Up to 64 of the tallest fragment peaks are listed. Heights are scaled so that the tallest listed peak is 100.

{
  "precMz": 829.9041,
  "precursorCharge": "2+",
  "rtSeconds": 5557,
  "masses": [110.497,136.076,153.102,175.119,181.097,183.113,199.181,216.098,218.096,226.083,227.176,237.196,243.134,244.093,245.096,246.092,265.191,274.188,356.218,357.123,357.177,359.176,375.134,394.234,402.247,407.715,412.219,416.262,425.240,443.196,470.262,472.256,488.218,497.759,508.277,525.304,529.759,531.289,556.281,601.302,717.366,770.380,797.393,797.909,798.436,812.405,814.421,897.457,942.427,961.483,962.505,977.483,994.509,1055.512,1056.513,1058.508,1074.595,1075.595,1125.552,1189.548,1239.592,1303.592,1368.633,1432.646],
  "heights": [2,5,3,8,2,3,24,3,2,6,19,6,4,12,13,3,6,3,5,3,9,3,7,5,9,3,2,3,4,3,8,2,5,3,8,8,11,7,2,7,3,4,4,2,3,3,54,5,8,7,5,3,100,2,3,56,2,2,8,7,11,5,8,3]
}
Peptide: LLENMPM[+15.9949]PWEQVR (99%)
Error: -1.2 ppm | Bonds covered: 10 of 12 | Residues whose order the peaks leave open: P6-M7
Identified fragments: {"175.119": "y1", "274.188": "y2", "402.247": "y3", "531.289": "y4", "717.366": "y5", "814.421": "y6", "407.715": "y6++", "1058.508": "y8", "529.759": "y8++", "1189.548": "y9", "1303.592": "y10", "1432.646": "y11", "227.176": "b2", "356.218": "b3", "470.262": "b4", "601.302": "b5", "797.393": "y6-NH3", "897.457": "y7-CH4SO", "994.509": "y8-CH4SO", "497.759": "y8-CH4SO++", "1125.552": "y9-CH4SO", "1239.592": "y10-CH4SO", "1368.633": "y11-CH4SO", "199.181": "a2", "797.909": "p-CH4SO++", "216.098": "int. EN-CO", "218.096": "int. NM-CO", "226.083": "int. EN-H2O", "243.134": "int. LE", "244.093": "int. EN", "245.096": "int. PM[+15.9949]", "246.092": "int. NM", "357.123": "int. ENM-H2O", "357.177": "int. LEN", "375.134": "int. ENM", "488.218": "int. LENM"}

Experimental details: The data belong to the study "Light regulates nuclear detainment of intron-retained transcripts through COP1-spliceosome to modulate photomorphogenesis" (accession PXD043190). Sample species: Arabidopsis thaliana. Conditions of this sample: genotype: DCS3 overexpression (HA tag); treatment: immunoprecipitation bait DCS3 (HA tag). Enzyme: trypsin. For these measurements the instrument was Orbitrap Fusion and fragmentation was done by HCD.